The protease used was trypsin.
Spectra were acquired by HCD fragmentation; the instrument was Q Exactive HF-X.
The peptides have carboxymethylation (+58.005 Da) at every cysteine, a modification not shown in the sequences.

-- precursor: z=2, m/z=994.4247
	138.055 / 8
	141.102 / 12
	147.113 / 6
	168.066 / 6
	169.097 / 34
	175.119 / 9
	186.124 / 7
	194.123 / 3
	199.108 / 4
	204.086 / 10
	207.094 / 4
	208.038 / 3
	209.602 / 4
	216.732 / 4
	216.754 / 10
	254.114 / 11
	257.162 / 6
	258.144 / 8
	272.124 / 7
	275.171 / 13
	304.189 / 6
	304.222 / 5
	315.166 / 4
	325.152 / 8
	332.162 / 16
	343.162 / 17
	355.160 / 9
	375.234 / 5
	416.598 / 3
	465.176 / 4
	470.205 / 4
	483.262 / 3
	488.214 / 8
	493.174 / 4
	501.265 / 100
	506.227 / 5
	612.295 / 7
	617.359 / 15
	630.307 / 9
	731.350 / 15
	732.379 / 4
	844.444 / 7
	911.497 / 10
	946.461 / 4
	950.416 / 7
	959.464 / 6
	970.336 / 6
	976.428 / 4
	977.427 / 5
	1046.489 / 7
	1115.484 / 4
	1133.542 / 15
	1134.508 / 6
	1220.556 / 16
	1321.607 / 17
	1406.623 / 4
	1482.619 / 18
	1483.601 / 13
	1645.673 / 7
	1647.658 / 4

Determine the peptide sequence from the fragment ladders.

The neutral mass of the precursor (m/z 994.4247, 2+) is 1986.835 Da.

From a start of water plus a proton (19.018), the y ions read from the C-terminal end:
y1 147.113: +128.095 = K
y2 275.171: +128.058 = Q
y4 501.265: +226.094 = a gap (could be E + P, in either order)
y5 630.307: +129.042 = E
y6 731.350: +101.043 = T
y7 844.444: +113.094 = L/I
y8 959.464: +115.020 = D
y9 1046.489: +87.025 = S
y11 1220.556: +174.067 = a mass that would fit S + S
y12 1321.607: +101.051 = T
y13 1482.619: +161.012 = C(+58.01)
y14 1645.673: +163.054 = Y
Delta mass, final y ion to intact peptide (MH+): 342.17 = a gap (could be R + W, in either order)

b series, N-terminal end first, starting from the mass of a proton (1.007):
b(n) 272.124: +271.117 = a gap (could be D + R, in either order)
b(n) 343.162: +71.038 = A
b(n) 506.227: +163.065 = Y

Sequence with mass gaps: <gap 271.117>AYCT<gap 174.067>SDLTE<gap 226.094>QK. Leu and Ile weigh the same, so both are written L.

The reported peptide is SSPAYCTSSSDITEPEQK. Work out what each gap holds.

Gap 271.117 -> SSP (271.117)
Gap 174.067 -> SS (174.064)
Gap 226.094 -> PE (226.095)
Peptide mass: 1986.836 Da (calculated).

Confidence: near certain, 99%
Fragment annotation:
- internal PA-CO, 141.102
- y1, 147.113
- internal PA, 169.097
- b3-H2O, 254.114
- y2-H2O, 257.162
- y2-NH3, 258.144
- b3, 272.124
- y2, 275.171
- a4, 315.166
- b4-H2O, 325.152
- internal PAY, 332.162
- b4, 343.162
- internal PEQ, 355.160
- y4-H2O, 483.262
- b5-H2O, 488.214
- internal PAYC, 493.174
- y4, 501.265
- b5, 506.227
- y5-H2O, 612.295
- y5, 630.307
- y6, 731.350
- y7, 844.444
- y8, 959.464
- y9, 1046.489
- y10, 1133.542
- y11, 1220.556
- y12, 1321.607
- y13, 1482.619
- y14, 1645.673